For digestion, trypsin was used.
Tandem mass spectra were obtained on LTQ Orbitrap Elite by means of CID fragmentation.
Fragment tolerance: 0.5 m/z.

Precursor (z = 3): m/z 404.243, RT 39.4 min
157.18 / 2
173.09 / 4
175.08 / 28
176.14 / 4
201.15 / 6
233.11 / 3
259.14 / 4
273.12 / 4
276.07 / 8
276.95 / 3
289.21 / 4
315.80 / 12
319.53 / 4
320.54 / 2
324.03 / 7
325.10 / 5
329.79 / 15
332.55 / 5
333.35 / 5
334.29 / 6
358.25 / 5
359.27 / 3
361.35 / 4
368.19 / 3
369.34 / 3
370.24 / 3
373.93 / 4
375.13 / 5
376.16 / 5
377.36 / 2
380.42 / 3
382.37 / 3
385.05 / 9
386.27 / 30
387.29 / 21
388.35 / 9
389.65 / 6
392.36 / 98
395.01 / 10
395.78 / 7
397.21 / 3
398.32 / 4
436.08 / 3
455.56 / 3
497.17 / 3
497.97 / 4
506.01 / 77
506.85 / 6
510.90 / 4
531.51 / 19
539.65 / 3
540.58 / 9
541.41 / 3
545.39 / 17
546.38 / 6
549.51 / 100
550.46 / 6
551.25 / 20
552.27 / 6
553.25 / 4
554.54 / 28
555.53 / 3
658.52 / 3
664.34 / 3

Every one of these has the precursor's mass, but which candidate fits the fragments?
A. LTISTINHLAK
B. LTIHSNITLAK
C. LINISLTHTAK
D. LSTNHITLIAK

Best fit: D
Ion matches (b and y): 3 for A, 10 for B, 5 for C and 13 for D.

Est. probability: 98%
Peak identities: 545.39 y5, 658.52 y6, 329.79 y6^2, 506.01 y9^2, 549.51 y10^2, 546.38 y5 M+1